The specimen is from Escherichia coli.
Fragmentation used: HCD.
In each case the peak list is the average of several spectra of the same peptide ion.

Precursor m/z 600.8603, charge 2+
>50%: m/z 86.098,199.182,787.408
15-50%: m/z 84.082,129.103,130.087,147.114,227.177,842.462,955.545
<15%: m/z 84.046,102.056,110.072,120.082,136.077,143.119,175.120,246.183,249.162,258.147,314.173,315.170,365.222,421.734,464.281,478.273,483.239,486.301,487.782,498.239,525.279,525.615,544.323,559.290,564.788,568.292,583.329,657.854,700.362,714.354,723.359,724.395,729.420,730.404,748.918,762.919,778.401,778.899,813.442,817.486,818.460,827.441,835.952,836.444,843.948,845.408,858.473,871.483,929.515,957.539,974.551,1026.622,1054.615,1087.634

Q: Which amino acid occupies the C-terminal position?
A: K, lysine.

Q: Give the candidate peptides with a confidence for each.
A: ILAMRQELVK - 0.99

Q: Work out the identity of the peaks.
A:
ion	m/z
y1	147.114
y2	246.183
y8	974.551
y8^2	487.782
y9	1087.634
y9^2	544.323
b2	227.177
b7	842.462
b7^2	421.734
b8	955.545
b8^2	478.273
b9	1054.615
y1-18	129.103
y1-17	130.087
a2	199.182
a9	1026.622
imm. E-18	84.046
imm. K-17	84.082
imm. L/I	86.098
imm. E	102.056